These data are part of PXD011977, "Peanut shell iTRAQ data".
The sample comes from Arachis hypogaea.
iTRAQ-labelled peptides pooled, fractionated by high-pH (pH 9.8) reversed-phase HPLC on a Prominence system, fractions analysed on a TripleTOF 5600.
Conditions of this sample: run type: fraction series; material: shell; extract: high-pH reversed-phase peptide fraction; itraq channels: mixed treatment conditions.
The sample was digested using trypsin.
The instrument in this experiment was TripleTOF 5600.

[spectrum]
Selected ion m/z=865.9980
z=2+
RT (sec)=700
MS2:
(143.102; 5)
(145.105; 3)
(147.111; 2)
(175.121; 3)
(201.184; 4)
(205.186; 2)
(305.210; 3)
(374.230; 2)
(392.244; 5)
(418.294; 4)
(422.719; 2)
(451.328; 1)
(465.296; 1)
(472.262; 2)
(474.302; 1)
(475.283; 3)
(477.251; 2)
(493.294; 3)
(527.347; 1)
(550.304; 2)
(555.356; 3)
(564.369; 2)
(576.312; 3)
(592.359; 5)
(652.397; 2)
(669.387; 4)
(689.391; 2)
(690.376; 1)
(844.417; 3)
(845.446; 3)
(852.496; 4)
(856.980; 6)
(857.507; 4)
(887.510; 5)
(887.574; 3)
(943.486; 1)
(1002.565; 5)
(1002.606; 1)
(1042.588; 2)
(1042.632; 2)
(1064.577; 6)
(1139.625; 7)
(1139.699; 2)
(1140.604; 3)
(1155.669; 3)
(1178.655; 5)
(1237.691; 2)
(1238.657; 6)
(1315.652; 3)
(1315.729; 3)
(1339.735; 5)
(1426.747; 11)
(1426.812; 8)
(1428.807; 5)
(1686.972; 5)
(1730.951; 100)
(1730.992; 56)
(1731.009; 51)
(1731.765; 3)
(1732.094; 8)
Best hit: [iTRAQ8plex]-STVHDVVLVGGSTR (0.90)
Formula: C67[13C]7H127N22[15N]O24
Precursor error: +10.7 ppm
Intensity explained: 14%
Cleavages seen: 8 of 13
Peak labels: 175.121 (y1) | 392.244 (b1) | 465.296 (a2) | 475.283 (b2-18) | 477.251 (y5) | 493.294 (b2) | 564.369 (a3) | 576.312 (y6) | 592.359 (b3) | 689.391 (y7) | 856.980 (precursor-18^2+) | 1002.565 (y10) | 1042.588 (b7) | 1139.625 (y11) | 1155.669 (b8) | 1339.735 (y13)